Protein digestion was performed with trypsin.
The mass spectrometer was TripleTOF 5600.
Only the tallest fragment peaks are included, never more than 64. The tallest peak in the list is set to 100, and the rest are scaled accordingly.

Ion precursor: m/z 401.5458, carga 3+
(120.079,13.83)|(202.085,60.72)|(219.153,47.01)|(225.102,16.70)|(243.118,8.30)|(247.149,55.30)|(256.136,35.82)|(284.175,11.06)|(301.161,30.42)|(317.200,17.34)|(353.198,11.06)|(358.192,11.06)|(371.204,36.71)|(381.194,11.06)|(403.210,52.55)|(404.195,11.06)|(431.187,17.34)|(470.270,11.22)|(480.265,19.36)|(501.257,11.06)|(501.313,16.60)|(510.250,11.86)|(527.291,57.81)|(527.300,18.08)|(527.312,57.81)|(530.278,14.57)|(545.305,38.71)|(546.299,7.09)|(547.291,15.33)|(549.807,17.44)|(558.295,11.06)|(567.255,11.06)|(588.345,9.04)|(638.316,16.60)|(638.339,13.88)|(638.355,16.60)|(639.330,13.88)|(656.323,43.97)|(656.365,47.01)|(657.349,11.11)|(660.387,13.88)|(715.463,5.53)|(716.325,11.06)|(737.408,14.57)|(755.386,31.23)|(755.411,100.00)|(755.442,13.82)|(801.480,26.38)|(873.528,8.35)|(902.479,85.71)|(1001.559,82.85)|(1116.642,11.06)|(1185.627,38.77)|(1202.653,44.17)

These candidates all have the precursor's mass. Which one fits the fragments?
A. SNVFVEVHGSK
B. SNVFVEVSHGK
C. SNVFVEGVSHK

C - SNVFVEGVSHK.

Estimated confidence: 99%
Fragment matches:
* 284.175 = y2
* 371.204 = y3
* 470.270 = y4
* 527.291 = y5
* 656.323 = y6
* 755.411 = y7
* 902.479 = y8
* 1001.559 = y9
* 501.257 = y9++
* 558.295 = y10++
* 202.085 = b2
* 301.161 = b3
* 547.291 = b5
* 353.198 = y3-H2O
* 510.250 = y5-NH3
* 638.316 = y6-H2O
* 639.330 = y6-NH3
* 737.408 = y7-H2O
* 549.807 = y10-NH3++
* 431.187 = b4-NH3
* 530.278 = b5-NH3
* 716.325 = b7-NH3
* 219.153 = internal VF-CO
* 225.102 = internal SH
* 247.149 = internal VF
* 381.194 = internal GVSH
* 120.079 = imm F